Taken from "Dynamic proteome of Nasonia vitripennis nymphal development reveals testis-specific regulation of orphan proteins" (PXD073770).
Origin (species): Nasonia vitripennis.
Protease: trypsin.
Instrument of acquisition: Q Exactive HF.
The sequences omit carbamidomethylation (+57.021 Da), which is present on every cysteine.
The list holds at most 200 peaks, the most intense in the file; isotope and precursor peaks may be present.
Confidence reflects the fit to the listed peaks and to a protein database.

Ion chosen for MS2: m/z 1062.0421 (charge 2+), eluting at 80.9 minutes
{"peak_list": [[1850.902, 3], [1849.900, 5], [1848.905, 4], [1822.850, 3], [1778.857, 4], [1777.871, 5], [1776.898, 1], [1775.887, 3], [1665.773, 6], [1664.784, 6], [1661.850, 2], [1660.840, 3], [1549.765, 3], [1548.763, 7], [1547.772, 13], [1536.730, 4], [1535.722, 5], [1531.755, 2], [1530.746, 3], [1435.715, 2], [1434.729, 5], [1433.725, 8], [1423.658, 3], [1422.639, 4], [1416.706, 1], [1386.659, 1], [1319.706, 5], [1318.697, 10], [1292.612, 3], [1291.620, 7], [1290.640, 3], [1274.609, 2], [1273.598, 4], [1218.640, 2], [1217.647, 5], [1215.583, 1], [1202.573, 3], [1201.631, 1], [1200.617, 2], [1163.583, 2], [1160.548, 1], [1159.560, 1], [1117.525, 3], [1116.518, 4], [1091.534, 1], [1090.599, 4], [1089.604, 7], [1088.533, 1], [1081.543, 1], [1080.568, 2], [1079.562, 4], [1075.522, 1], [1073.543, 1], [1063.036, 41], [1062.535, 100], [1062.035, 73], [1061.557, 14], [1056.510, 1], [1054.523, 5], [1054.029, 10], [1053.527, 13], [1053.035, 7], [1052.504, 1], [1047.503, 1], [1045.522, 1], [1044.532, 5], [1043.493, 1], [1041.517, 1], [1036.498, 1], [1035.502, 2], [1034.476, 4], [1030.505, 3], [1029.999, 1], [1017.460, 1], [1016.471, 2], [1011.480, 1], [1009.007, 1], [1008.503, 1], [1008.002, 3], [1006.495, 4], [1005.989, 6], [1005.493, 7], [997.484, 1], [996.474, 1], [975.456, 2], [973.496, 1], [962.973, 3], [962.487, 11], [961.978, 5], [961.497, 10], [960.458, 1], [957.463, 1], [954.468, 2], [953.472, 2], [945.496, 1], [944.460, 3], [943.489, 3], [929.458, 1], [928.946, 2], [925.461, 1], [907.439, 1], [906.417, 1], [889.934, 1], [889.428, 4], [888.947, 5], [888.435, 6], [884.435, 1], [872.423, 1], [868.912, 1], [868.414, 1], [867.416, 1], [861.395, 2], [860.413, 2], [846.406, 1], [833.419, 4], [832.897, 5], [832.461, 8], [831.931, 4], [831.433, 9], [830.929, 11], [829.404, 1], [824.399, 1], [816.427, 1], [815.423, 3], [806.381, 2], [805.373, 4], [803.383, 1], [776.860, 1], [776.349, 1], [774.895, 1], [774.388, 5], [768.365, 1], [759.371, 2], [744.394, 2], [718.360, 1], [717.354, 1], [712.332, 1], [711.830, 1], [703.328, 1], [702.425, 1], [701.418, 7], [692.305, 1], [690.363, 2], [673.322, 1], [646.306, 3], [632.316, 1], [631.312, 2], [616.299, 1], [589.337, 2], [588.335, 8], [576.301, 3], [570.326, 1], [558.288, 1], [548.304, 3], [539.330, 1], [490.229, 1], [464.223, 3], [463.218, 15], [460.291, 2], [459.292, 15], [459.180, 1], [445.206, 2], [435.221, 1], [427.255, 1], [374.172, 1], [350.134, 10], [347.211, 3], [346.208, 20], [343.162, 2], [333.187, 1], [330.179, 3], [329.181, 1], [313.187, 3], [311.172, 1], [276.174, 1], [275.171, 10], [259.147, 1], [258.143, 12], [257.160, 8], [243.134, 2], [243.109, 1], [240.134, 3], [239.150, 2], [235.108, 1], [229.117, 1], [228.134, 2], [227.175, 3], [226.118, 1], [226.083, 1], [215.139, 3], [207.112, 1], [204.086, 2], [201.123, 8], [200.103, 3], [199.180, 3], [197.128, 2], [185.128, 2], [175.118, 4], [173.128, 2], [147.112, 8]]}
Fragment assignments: 147.112 is y1 +K | 275.171 is y2 +Q | 346.208 is y3 +A | 459.292 is y4 +L | 588.335 is y5 +E | 701.418 is y6 +L | 832.461 is y7 +M | 961.497 is y8 +E | 1089.604 is y9 +K | 1217.647 is y10 +Q | 1318.697 is y11 +T | 1433.725 is y12 +D | 1547.772 is y13 +N | 774.388 is y13++ | 1660.840 is y14 +L | 830.929 is y14++ | 1775.887 is y15 +D | 888.435 is y15++ | 961.978 is y16++ +F | 1005.493 is y17++ +S | 201.123 is b2 +IS | 463.218 is b4 +FD | 576.301 is b5 +L | 805.373 is b7 +ND | 906.417 is b8 +T | 1034.476 is b9 +Q | 1291.620 is b11 +KE | 646.306 is b11++ | 1422.639 is b12 +M | 711.830 is b12++ | 1535.722 is b13 +L | 768.365 is b13++ | 1664.784 is b14 +E | 832.897 is b14++ | 1777.871 is b15 +L | 1848.905 is b16 +A | 257.160 is y2-H2O | 258.143 is y2-NH3 | 329.181 is y3-NH3 | 570.326 is y5-H2O | 815.423 is y7-NH3 | 943.489 is y8-H2O | 944.460 is y8-NH3 | 1200.617 is y10-NH3 | 1416.706 is y12-NH3 | 1530.746 is y13-NH3 | 953.472 is y16-NH3++ | 996.474 is y17-H2O++ | 330.179 is b3-H2O | 445.206 is b4-H2O | 558.288 is b5-H2O | 673.322 is b6-NH3 | 1016.471 is b9-H2O | 1017.460 is b9-NH3 | 1273.598 is b11-H2O | 703.328 is b12-NH3++ | 759.371 is b13-H2O++ | 173.128 is a2 | 435.221 is a4 | 548.304 is a5 | 1053.035 is parent-H2O++ | 1053.527 is parent-NH3++ | 1062.035 is parent++ | 185.128 is internal LA | 200.103 is internal AQ | 207.112 is internal SF-CO | 215.139 is internal LE-CO | 228.134 is internal LN | 229.117 is internal DL | 235.108 is internal SF | 243.134 is internal LE | 313.187 is internal LAQ | 343.162 is internal DLN | 350.134 is internal SFD | 374.172 is internal EML | 427.255 is internal LELA | 459.180 is internal NDTQ | 490.229 is internal FDLN | 259.147 is y2-NH3 isotope | 276.174 is y2 isotope | 347.211 is y3 isotope | 460.291 is y4 isotope | 464.223 is b4 isotope | 589.337 is y5 isotope | 702.425 is y6 isotope | 712.332 is b12++ isotope | 774.895 is y13++ isotope | 806.381 is b7 isotope | 816.427 is y7-NH3 isotope | 831.433 is y14++ isotope | 831.931 is y14++ 2nd isotope | 962.487 is y16++ isotope | 1005.989 is y17++ isotope | 1006.495 is y17++ 2nd isotope | 1054.029 is parent-NH3++ isotope | 1054.523 is parent-NH3++ 2nd isotope | 1062.535 is parent++ isotope | 1063.036 is parent++ 2nd isotope | 1090.599 is y9 isotope | 1201.631 is y10-NH3 isotope | 1274.609 is b11-H2O isotope | 1319.706 is y11 isotope | 1434.729 is y12 isotope | 1531.755 is y13-NH3 isotope | 1536.730 is b13 isotope | 1548.763 is y13 isotope | 1549.765 is y13 2nd isotope | 1661.850 is y14 isotope | 1776.898 is y15 isotope | 1849.900 is b16 isotope | 1850.902 is b16 2nd isotope
Leading candidate: ISFDLNDTQKEMLELAQK
Est. probability: 99%
Monoisotopic mass: 2122.0616 Da; Mass error: +3.8 ppm; Intensity explained: 79%; Backbone bonds with an ion: 17 of 17; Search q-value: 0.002; Protein: Medium-chain specific acyl-CoA dehydrogenase, mitochondrial (100114108, A0A7M7QWU1); Location: 27-44; Precursor neutral mass: 2122.070 Da